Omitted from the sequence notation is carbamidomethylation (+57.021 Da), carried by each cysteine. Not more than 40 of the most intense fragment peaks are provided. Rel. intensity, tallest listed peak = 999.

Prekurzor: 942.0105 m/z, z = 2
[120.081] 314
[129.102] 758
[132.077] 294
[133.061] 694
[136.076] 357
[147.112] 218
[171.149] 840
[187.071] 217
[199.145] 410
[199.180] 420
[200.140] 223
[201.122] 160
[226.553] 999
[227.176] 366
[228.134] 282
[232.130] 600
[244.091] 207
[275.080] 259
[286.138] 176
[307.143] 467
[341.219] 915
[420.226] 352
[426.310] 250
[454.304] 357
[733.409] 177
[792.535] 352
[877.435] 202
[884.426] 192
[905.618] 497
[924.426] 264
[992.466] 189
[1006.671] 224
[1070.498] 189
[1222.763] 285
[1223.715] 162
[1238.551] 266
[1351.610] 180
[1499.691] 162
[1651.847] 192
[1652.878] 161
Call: LLNIKPILTTDNEGEVN, 99%
PTMs: none; Chemical formula: C82H139N21O29; Theoretical neutral mass: 1882.0048 Da; Mass error: +0.9 ppm; Share of listed intensity explained: 36%; Backbone bonds with an ion: 9 of 16; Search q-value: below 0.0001; Organism: Fervidobacterium pennivorans; Measured neutral mass: 1882.006 Da; Cleavage: one end was not made by the enzyme; Residues the ladder does not order: K5-I7, T10-E13, G14-E15
Explained peaks: y1 = 133.06, a2 = 199.18, b2 = 227.18, y2 = 232.13, internal GEV = 286.14, b3 = 341.22, a4 = 426.31, b4 = 454.30, b13++ = 733.41, b7 = 792.54, b8 = 905.62, b9 = 1006.67

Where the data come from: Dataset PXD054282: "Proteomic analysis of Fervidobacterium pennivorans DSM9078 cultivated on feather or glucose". Origin (species): Fervidobacterium pennivorans DSM 9078. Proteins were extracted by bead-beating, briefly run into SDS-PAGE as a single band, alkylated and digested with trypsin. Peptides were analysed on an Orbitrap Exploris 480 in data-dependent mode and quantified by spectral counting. Experimental condition: strain: DSM 9078; genome: CP003260. Protease used: trypsin. The instrument was Orbitrap Exploris 480.